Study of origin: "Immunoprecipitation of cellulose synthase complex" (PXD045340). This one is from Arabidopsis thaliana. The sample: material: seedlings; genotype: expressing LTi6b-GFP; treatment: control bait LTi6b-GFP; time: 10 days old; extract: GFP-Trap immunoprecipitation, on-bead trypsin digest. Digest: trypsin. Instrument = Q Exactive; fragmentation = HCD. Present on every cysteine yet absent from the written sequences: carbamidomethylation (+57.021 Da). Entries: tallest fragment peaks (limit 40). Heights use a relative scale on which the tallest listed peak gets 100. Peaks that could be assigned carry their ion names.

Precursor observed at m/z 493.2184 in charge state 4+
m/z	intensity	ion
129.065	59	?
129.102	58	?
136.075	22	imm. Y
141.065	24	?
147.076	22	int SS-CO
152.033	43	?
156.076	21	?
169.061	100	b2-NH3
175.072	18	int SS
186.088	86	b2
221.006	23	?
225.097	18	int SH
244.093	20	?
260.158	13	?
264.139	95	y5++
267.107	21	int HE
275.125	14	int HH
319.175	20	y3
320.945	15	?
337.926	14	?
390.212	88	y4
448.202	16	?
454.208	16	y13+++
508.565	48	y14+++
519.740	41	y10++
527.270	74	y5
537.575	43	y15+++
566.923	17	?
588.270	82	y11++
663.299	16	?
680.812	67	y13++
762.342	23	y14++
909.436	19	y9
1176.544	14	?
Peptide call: GQSSSYGQHESASHHASGR
Chance of being right: 99%
Elemental formula: C78H116N30O31; Theoretical neutral mass: 1968.8423 Da; Share of listed intensity explained: 72%; Backbone bonds with an ion: 10 of 18; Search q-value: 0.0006; Protein match: Hornerin (HRNR, Q86YZ3); Location: 862-880; Organism: Homo sapiens; Observed mass: 1968.844 Da; Peptide ends: one end was not made by the enzyme; Order not fixed by the main ion series: G1-Q2, G7-Q8, S11-H14, S17-R19